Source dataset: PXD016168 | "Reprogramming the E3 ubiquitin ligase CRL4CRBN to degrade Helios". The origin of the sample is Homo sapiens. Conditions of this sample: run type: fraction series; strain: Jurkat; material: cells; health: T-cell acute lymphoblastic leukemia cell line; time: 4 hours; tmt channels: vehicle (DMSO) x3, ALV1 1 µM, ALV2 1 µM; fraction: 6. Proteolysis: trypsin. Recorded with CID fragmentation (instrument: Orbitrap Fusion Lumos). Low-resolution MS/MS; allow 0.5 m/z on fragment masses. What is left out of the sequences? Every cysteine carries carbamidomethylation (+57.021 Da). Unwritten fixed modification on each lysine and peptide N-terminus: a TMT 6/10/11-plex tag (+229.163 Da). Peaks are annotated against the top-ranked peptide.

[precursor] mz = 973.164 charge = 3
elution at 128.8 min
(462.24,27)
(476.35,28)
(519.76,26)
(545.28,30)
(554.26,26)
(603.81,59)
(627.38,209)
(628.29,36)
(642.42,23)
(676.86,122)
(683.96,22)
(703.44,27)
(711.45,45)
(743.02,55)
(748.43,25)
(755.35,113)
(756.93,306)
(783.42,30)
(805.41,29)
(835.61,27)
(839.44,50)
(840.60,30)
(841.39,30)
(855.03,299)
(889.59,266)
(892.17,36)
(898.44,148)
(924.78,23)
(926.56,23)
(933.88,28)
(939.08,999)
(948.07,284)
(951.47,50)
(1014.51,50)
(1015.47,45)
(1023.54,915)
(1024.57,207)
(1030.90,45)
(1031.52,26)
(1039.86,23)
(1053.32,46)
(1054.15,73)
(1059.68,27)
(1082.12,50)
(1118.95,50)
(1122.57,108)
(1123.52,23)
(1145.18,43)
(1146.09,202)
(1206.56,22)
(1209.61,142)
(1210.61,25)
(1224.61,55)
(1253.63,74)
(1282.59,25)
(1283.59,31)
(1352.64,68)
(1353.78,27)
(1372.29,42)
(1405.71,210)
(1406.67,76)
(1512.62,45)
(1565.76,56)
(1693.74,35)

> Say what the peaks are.
| m/z | ion |
|---|---|
| 627.38 | y5 |
| 839.44 | y7 +PD |
| 926.56 | y8 +S |
| 1023.54 | y9 +P |
| 1122.57 | y10 +V |
| 1209.61 | y11 +S |
| 1405.71 | y13 +PV |
| 703.44 | y13++ |
| 1565.76 | y14 +C |
| 783.42 | y14++ |
| 1693.74 | y15 +Q |
| 1082.12 | y20++ |
| 755.35 | b4 |
| 951.47 | b6 +PV |
| 476.35 | b6++ |
| 519.76 | b7++ +S |
| 1224.61 | b9 +SV |
| 1352.64 | b10 +Q |
| 676.86 | b10++ |
| 1512.62 | b11 +C |
| 756.93 | b11++ |
| 805.41 | b12++ +P |
| 855.03 | b13++ +V |
| 898.44 | b14++ +S |
| 948.07 | b15++ +V |
| 1146.09 | b19++ |
| 1372.29 | b23++ |
| 1206.56 | b9-H2O |
| 889.59 | b14-H2O++ |
| 939.08 | b15-H2O++ |
| 628.29 | y5 isotope |
| 840.60 | y7 isotope |
| 1024.57 | y9 isotope |
| 1123.52 | y10 isotope |
| 1210.61 | y11 isotope |
| 1353.78 | b10 isotope |
| 1406.67 | y13 isotope |

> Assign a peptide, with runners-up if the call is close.
DLCHPVSSVQCPVSVPSPDPELLR
Estimated probability: 99%
Next best: n/a

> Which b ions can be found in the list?
b4, b6, b7, b9, b10, b11, b12, b13, b14, b15, b19 and b23.

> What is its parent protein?
Integrator complex assembly factor WDR73 (WDR73, Q6P4I2), residues 257 to 280.